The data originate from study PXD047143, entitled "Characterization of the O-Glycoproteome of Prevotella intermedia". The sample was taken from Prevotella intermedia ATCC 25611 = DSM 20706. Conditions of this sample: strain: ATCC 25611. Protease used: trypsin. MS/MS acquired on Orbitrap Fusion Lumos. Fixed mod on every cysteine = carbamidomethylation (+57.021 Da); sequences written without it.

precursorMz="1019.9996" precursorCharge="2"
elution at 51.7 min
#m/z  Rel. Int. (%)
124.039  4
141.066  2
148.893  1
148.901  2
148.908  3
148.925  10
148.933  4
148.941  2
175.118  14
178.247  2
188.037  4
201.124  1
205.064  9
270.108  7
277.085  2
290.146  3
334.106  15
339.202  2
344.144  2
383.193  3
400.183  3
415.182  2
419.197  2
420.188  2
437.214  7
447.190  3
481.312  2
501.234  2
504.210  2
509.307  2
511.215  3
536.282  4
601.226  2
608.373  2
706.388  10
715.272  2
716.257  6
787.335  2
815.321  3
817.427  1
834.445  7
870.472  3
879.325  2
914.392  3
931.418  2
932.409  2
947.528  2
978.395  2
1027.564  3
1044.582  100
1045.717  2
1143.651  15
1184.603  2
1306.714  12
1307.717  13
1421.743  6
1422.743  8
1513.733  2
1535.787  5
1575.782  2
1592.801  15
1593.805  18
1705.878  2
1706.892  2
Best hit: GM(ox)ELGNDYVPIQGLVFDR
Conf.: confident, 99%
Next best: none
Precursor error: +0.8 ppm
Intensity explained: 84%
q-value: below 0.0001
Observed mass: 2037.985 Da
Residues the ladder does not order: G1-M2, G13-L14
Explained peaks: y1 +R = 175.118; y2 +D = 290.146; y3 +F = 437.214; y4 +V = 536.282; y6 +GL = 706.388; y7 +Q = 834.445; y8 +I = 947.528; y9 +P = 1044.582; y10 +V = 1143.651; y11 +Y = 1306.714; y12 +D = 1421.743; y13 +N = 1535.787; y14 +G = 1592.801; y15 +L = 1705.878; b2 +GM(ox) = 205.064; b3 +E = 334.106; b4 +L = 447.190; b5 +G = 504.210; y3-NH3 = 420.188; y7-NH3 = 817.427; y9-NH3 = 1027.564; y14-NH3 = 1575.782; b2-CH4SO = 141.066; b3-CH4SO = 270.108; b4-CH4SO = 383.193; b6-NH3 = 601.226; b7-H2O = 715.272; b7-NH3 = 716.257; b8-NH3 = 879.325; b9-CH4SO = 931.418; b9-NH3 = 978.395; a4 = 419.197; int M(ox)E = 277.085; int PIQ = 339.202; int LGND = 400.183; int PIQGL = 509.307; int PIQGLV = 608.373; y11 iso1 = 1307.717; y12 iso1 = 1422.743; y14 iso1 = 1593.805; y15 iso1 = 1706.892